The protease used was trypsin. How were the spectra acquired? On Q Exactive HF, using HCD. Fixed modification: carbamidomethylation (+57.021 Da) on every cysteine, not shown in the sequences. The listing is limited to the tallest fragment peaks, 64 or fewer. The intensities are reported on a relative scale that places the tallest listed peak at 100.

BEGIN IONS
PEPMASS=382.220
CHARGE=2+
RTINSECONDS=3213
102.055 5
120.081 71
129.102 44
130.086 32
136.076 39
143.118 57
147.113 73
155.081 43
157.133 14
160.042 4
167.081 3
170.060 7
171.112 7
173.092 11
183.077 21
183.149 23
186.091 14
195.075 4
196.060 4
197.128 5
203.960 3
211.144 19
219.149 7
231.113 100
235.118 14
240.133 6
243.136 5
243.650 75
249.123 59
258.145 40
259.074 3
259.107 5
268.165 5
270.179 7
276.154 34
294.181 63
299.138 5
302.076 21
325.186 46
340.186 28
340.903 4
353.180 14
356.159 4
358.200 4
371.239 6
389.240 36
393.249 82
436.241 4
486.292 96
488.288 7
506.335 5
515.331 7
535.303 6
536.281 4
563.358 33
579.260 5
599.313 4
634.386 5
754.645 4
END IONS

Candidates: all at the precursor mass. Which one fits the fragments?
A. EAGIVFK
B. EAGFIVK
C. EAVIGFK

A (EAGIVFK).

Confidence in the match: high, 99%
Fragment assignments:
* 147.113 = y(1)
* 294.181 = y(2)
* 393.249 = y(3)
* 506.335 = y(4)
* 563.358 = y(5)
* 634.386 = y(6)
* 129.102 = y(1)-H2O
* 130.086 = y(1)-NH3
* 183.077 = b(2)-H2O
* 353.180 = b(4)-H2O
* 599.313 = b(6)-H2O
* 102.055 = a(1)
* 173.092 = a(2)
* 270.179 = internal GIV
* 120.081 = immonium F